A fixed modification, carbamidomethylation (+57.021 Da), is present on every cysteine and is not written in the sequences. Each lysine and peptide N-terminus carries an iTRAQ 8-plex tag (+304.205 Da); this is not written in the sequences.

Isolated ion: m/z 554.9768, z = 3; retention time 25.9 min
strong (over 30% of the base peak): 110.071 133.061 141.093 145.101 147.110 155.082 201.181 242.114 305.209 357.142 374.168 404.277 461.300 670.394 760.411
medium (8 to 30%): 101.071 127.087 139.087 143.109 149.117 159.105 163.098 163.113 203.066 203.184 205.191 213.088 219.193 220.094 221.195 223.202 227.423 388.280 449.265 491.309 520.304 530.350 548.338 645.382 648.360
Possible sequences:
* VSGPDPKPGSN, probability 99%
Modifications: only the fixed ones | Formula: C58[13C]14H119N19[15N]2O23 | Monoisotopic mass: 1661.9198 Da | Share of listed intensity explained: 37% | Cleavages seen: 8 of 10 | Protein's organism: Capra hircus | Neutral mass: 1661.909 Da | Residues whose order the peaks leave open: P6-K7, P8-G9
Matched peaks:
mz,ion
133.061,y1
203.066,y2-NH3
220.094,y2
242.114,internal SGP
357.142,y4-NH3
374.168,y4
404.277,b1
491.309,b2
548.338,b3
645.382,b4
760.411,b5

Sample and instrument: The specimen is from Capra hircus. Sample conditions: strain: Anhui white goat; material: ovary; itraq mix: prepubertal and pubertal ovaries. The protein sample was treated with trypsin for digestion. MS used: Q Exactive HF.